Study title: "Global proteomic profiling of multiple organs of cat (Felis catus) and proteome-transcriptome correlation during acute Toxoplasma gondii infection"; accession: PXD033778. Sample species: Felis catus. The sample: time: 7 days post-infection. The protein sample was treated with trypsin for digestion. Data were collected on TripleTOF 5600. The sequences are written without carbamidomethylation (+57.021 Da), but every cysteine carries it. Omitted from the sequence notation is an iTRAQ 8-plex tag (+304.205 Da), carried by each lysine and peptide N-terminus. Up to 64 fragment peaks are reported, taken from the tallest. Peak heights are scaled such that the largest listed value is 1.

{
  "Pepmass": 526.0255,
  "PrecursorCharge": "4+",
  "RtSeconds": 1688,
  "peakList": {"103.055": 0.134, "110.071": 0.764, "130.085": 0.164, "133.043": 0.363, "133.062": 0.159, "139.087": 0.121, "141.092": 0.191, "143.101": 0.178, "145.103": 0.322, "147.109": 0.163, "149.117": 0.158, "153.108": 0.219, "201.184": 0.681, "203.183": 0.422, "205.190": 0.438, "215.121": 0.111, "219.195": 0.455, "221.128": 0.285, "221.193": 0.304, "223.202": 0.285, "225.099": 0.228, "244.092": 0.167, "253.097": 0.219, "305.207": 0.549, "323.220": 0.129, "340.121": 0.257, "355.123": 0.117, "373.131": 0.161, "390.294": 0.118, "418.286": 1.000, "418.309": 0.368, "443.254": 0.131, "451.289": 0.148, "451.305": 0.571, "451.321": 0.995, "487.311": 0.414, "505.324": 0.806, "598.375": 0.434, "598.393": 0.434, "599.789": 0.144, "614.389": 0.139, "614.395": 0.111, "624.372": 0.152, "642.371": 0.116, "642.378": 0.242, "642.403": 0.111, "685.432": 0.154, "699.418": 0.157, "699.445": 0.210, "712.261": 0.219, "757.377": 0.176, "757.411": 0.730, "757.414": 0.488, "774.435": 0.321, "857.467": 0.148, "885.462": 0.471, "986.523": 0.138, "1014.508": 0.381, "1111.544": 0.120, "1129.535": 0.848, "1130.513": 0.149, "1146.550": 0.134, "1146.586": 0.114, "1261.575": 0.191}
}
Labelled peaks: 451.32 y1, 598.39 y2, 699.45 y3, 418.29 b1, 505.32 b2, 642.38 b3, 757.41 b4, 885.46 b5, 1014.51 b6, 1129.54 b7, 487.31 b2-H2O, 624.37 b3-H2O, 1111.54 b7-H2O, 390.29 a1, 614.40 a3, 857.47 a5, 340.12 int(SHD), 355.12 int(DQE-H2O), 373.13 int(DQE), 110.07 H immonium, 133.04 C(cam) immonium
Plausible peptides:
1. ISHDQEDCLTFK [0.99]
Chemical formula: C77[13C]14H145N23[15N]2O29S | Precursor mass error: -2.0 ppm | Cleavages seen: 10 of 11 | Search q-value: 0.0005 | Protein match: Complement C3 (C3, A0ABI8ASK7) | Residues: 1529-1540 | Organism: Felis catus | Observed mass: 2100.073 Da